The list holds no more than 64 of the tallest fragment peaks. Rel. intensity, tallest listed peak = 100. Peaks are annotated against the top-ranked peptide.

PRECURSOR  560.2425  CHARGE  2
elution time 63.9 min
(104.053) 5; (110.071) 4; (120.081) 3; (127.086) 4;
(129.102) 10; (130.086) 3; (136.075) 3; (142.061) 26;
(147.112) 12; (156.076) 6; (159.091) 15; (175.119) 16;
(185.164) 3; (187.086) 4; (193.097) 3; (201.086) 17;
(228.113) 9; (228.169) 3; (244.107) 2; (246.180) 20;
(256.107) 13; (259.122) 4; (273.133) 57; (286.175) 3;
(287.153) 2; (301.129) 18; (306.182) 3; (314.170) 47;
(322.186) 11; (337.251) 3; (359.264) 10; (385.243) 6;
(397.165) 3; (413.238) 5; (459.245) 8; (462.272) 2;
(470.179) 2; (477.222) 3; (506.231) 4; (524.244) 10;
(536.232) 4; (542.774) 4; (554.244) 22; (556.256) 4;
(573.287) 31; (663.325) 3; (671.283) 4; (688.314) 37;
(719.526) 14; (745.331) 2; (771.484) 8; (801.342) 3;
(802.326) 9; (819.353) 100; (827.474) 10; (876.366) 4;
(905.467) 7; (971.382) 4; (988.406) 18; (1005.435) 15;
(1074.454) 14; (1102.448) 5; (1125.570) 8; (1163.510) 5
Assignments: 175.12 (y1 +R) | 322.19 (y2 +F) | 459.25 (y3 +H) | 573.29 (y4 +N) | 688.31 (y5 +D) | 819.35 (y6 +M) | 1005.44 (y7 +W) | 301.13 (b2 +[Carbamidomethyl]-GW) | 556.26 (y4-NH3) | 671.28 (y5-NH3) | 801.34 (y6-H2O) | 802.33 (y6-NH3) | 988.41 (y7-NH3) | 273.13 (a2) | 104.05 (M immonium) | 110.07 (H immonium) | 120.08 (F immonium) | 159.09 (W immonium)
Candidates:
1. [Carbamidomethyl]-GWMDNHFR: 80%
2. other: 20%
Precursor neutral mass: 1118.470 Da

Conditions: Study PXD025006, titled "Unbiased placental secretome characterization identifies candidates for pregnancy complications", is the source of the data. Organism: Mus musculus. Enzyme used for proteolysis: trypsin. Data were collected on Q Exactive.